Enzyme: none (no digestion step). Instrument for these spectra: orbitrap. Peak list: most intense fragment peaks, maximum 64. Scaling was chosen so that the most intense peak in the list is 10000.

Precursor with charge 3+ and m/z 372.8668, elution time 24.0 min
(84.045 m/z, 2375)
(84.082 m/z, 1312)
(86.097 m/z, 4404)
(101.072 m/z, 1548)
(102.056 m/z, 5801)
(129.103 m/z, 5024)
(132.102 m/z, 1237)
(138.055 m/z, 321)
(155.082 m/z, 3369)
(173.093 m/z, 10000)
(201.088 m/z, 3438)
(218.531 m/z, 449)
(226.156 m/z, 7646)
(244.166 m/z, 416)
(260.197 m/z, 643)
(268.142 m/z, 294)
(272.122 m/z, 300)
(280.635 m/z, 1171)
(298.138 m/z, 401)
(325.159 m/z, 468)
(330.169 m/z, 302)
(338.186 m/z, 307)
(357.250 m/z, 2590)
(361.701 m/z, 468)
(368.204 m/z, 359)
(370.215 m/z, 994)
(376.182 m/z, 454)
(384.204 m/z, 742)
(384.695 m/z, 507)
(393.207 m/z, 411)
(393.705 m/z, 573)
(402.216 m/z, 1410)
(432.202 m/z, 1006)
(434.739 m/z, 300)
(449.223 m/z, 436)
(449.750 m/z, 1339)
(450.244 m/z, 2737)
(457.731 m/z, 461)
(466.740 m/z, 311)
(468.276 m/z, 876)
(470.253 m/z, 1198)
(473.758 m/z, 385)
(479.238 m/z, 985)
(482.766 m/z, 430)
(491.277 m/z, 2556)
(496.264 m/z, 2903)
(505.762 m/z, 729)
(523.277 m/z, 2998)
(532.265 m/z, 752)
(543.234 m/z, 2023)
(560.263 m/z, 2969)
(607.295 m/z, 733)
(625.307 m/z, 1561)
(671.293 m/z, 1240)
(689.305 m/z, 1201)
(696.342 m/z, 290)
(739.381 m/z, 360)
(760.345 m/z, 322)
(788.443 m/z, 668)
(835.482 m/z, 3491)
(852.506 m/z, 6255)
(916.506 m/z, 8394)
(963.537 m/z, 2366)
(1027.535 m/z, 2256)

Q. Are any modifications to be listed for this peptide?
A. Yes, namely oxidation on M5.

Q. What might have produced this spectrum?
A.
#1 AEQRM(+15.99)QPKI | 99%

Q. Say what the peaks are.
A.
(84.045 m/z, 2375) [immonium E-H2O]
(84.082 m/z, 1312) [immonium K-NH3]
(86.097 m/z, 4404) [immonium L/I]
(101.072 m/z, 1548) [immonium Q]
(102.056 m/z, 5801) [immonium E]
(129.103 m/z, 5024) [unknown]
(132.102 m/z, 1237) [y1]
(138.055 m/z, 321) [unknown]
(155.082 m/z, 3369) [unknown]
(173.093 m/z, 10000) [a2]
(201.088 m/z, 3438) [b2]
(218.531 m/z, 449) [unknown]
(226.156 m/z, 7646) [unknown]
(244.166 m/z, 416) [unknown]
(260.197 m/z, 643) [y2]
(268.142 m/z, 294) [unknown]
(272.122 m/z, 300) [unknown]
(280.635 m/z, 1171) [unknown]
(298.138 m/z, 401) [unknown]
(325.159 m/z, 468) [unknown]
(330.169 m/z, 302) [unknown]
(338.186 m/z, 307) [unknown]
(357.250 m/z, 2590) [y3]
(361.701 m/z, 468) [unknown]
(368.204 m/z, 359) [unknown]
(370.215 m/z, 994) [unknown]
(376.182 m/z, 454) [unknown]
(384.204 m/z, 742) [unknown]
(384.695 m/z, 507) [unknown]
(393.207 m/z, 411) [unknown]
(393.705 m/z, 573) [unknown]
(402.216 m/z, 1410) [unknown]
(432.202 m/z, 1006) [QRM(+15.99) internal]
(434.739 m/z, 300) [unknown]
(449.223 m/z, 436) [unknown]
(449.750 m/z, 1339) [unknown]
(450.244 m/z, 2737) [y7-NH3 2+]
(457.731 m/z, 461) [unknown]
(466.740 m/z, 311) [unknown]
(468.276 m/z, 876) [y4-NH3]
(470.253 m/z, 1198) [unknown]
(473.758 m/z, 385) [unknown]
(479.238 m/z, 985) [unknown]
(482.766 m/z, 430) [unknown]
(491.277 m/z, 2556) [y8-CH4SO 2+]
(496.264 m/z, 2903) [unknown]
(505.762 m/z, 729) [unknown]
(523.277 m/z, 2998) [y8 2+]
(532.265 m/z, 752) [unknown]
(543.234 m/z, 2023) [unknown]
(560.263 m/z, 2969) [QRM(+15.99)Q internal]
(607.295 m/z, 733) [unknown]
(625.307 m/z, 1561) [unknown]
(671.293 m/z, 1240) [unknown]
(689.305 m/z, 1201) [unknown]
(696.342 m/z, 290) [b6-CH4SO]
(739.381 m/z, 360) [unknown]
(760.345 m/z, 322) [b6]
(788.443 m/z, 668) [y6]
(835.482 m/z, 3491) [unknown]
(852.506 m/z, 6255) [y7-CH4SO]
(916.506 m/z, 8394) [y7]
(963.537 m/z, 2366) [unknown]
(1027.535 m/z, 2256) [y8-H2O]

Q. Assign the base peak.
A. Peak at m/z 173.093, assigned a2: the first 2 residues (AE), charge 1+, minus CO.